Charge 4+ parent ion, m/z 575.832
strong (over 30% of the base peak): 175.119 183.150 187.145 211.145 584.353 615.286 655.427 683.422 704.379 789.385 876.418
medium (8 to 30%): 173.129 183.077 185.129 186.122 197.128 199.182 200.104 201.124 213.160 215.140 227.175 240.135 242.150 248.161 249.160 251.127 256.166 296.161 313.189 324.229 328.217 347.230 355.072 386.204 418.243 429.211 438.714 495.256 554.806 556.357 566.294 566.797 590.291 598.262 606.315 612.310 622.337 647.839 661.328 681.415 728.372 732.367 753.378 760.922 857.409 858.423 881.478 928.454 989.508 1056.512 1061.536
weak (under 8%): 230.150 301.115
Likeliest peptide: VLRGTGVPIIADGGIKFSGDVTK (very strong)
Modified residues: none; Elemental formula: C103H174N28O31; Theoretical neutral mass: 2299.2900 Da; Cleavages seen: 12 of 22; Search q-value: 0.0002; Protein: Inosine-5'-monophosphate dehydrogenase (guaB, A0A0K2G9X3); Position in protein: 326-348; Taxon: Nitrospira moscoviensis
Interpreted peaks:
213.160: b2
230.150: y2-H2O
248.161: y2
301.115: internal ADGG
324.229: internal PII
347.230: y3
554.806: y11^2
556.357: a6
584.353: b6
606.315: y6
647.839: y13^2
655.427: a7
683.422: b7
704.379: y14^2
753.378: y7
760.922: y15^2
881.478: y8
Probable second peptide in the scan: QRNTDLEAQLAALSGAAGDKDR, 4+, precursor 575.80. Ions: y1 175.119, y3 418.243, y5 590.291, b5 615.286, y6 661.328, b6 728.372, y7 732.367, y8 789.385, b7 857.409, y9 876.418, b8 928.454, y10 989.508, b9 1056.512

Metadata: Taxon: Nitrospira moscoviensis. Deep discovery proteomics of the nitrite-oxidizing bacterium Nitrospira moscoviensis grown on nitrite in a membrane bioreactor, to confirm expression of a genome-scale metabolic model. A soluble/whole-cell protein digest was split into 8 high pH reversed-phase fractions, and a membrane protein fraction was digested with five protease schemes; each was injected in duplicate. Conditions of this sample: strain: M-1; genome: NZ_CP011801.1; material: cells; medium: NOB mineral salts medium with nitrite; setting: membrane bioreactor, steady state; extract: membrane protein fraction (DDM solubilised). Digest: trypsin. The peptides were measured on Q Exactive.